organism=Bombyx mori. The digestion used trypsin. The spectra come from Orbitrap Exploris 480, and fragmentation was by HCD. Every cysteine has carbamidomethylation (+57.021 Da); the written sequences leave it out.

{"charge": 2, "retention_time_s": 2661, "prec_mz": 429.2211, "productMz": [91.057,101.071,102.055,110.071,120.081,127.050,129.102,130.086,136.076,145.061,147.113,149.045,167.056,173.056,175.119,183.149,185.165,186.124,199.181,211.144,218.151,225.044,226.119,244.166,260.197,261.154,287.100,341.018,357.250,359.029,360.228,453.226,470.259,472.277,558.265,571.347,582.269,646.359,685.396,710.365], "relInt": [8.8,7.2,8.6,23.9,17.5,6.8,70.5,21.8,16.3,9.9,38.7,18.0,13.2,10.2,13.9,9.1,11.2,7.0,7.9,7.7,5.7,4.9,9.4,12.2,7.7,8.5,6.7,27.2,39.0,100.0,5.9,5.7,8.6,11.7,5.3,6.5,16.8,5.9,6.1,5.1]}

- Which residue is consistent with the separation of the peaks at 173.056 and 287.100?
  The spacing of 114.044 matches asparagine (N), whose residue mass is 114.043.

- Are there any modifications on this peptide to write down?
  No, nothing to report.

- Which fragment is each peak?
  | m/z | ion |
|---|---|
| 147.11 | y1 |
| 260.20 | y2 |
| 357.25 | y3 |
| 472.28 | y4 |
| 571.35 | y5 |
| 685.40 | y6 |
| 173.06 | b2 |
| 287.10 | b3 |
| 129.10 | y1-H2O |
| 130.09 | y1-NH3 |
| 145.06 | a2 |

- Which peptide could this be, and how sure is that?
  DGNVDPLK (confident, 99%)

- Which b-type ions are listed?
  b2 and b3.

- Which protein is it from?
  Dynein heavy chain, cytoplasmic (A0A8R2M4E9), residues 1729 to 1736 (not unique: other genes encoding it, 4).

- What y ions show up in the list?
  y1, y2, y3, y4, y5 and y6.

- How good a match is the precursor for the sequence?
  From the calculated m/z, 429.2218, an error of -1.6 ppm follows.